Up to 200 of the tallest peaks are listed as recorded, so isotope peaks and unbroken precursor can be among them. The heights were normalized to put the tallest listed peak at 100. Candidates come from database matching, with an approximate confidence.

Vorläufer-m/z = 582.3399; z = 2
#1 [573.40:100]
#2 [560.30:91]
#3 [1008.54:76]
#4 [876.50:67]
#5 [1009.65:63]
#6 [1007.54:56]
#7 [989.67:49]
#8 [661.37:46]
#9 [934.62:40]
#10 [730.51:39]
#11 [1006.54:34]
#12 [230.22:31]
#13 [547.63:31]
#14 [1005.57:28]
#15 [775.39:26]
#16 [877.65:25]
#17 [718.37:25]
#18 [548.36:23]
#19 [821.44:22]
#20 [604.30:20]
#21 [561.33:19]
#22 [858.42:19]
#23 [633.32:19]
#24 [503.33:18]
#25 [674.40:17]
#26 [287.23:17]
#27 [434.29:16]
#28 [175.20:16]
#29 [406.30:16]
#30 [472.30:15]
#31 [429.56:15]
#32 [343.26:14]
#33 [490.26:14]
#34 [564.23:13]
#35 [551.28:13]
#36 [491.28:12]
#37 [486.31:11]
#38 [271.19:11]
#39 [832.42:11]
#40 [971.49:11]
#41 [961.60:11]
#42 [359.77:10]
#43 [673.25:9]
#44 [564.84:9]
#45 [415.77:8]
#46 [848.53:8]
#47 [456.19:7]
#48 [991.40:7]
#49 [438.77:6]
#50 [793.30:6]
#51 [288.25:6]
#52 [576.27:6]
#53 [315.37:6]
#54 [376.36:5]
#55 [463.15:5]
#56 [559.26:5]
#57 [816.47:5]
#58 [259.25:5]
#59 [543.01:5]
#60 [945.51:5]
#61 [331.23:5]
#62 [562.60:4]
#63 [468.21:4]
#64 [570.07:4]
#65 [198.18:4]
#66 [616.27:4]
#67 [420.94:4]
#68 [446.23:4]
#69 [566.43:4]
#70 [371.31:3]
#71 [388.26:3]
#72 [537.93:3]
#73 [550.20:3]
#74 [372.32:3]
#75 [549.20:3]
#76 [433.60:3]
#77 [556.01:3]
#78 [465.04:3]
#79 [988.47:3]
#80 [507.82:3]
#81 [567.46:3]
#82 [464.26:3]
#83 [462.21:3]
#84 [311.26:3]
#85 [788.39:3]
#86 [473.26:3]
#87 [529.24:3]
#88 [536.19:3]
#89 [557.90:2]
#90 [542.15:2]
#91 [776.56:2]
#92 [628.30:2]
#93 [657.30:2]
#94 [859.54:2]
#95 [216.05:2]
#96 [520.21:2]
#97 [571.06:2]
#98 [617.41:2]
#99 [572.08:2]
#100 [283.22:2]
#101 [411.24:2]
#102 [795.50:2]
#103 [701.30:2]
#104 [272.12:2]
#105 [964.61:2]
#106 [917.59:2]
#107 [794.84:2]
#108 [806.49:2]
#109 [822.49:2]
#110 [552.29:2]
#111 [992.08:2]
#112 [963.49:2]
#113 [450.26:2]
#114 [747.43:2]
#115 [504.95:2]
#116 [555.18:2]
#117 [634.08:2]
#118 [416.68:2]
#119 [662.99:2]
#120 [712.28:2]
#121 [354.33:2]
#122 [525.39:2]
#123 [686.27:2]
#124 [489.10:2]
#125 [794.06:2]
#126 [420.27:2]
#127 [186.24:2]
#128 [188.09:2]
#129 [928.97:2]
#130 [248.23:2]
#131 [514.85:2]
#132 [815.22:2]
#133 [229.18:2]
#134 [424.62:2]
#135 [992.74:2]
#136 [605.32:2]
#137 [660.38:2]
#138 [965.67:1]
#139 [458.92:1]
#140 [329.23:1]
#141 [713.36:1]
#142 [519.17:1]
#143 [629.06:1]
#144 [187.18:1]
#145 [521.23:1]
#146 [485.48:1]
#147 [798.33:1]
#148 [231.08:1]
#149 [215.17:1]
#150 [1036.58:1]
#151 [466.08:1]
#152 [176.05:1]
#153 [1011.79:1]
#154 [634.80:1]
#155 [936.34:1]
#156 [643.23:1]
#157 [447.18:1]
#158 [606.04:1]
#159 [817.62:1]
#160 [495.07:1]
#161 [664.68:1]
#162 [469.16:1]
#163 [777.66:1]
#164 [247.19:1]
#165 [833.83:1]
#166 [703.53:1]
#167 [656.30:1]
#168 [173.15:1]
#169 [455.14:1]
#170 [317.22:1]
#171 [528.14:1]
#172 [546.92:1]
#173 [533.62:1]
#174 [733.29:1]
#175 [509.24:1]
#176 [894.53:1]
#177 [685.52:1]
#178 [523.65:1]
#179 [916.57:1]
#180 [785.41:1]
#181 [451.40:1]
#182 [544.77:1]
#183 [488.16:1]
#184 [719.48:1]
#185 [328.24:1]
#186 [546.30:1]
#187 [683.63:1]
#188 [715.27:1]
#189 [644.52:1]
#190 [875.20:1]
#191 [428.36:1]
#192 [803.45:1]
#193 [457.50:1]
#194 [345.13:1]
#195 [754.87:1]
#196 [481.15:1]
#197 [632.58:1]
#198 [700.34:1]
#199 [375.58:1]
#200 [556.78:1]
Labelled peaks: y1 +R 175.20, y4 +GTL 446.23, y5 +G 503.33, y7 +GI 673.25, y8 +G 730.51, b1 +[+229.1629]-G 287.23, b2 +F 434.29, b4 +GG 548.36, b5 +I 661.37, b6 +G 718.37, b7 +G 775.39, b8 +T 876.50, b9 +L 989.67, y2-NH3 271.19, y3-H2O 371.31, y5-NH3 486.31, b8-H2O 858.42, b9-H2O 971.49, a1 259.25, a2 406.30, p-H2O++ 573.40, y4 isotope 447.18, b4 isotope 549.20, b6 isotope 719.48, b7 isotope 776.56
Candidate sequences:
#1 [+229.1629]-GFGGIGGTLR, 99%
PTMs: a TMT 6/10/11-plex tag on the N-terminus
Calculated monoisotopic mass: 1162.6661 Da
Bond coverage: 9 of 9
Protein: Eukaryotic peptide chain release factor subunit 1 (PAPYR_376, A0ABQ8UVJ1)
Order taken from the database: none

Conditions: Derived from Paratrimastix pyriformis. Recorded for this sample: material: cells; tmt channels: differential centrifugation subcellular fractions (LOPIT). The sample was digested using trypsin. Acquired on Orbitrap Fusion with CID. Fragment tolerance: 0.5 m/z.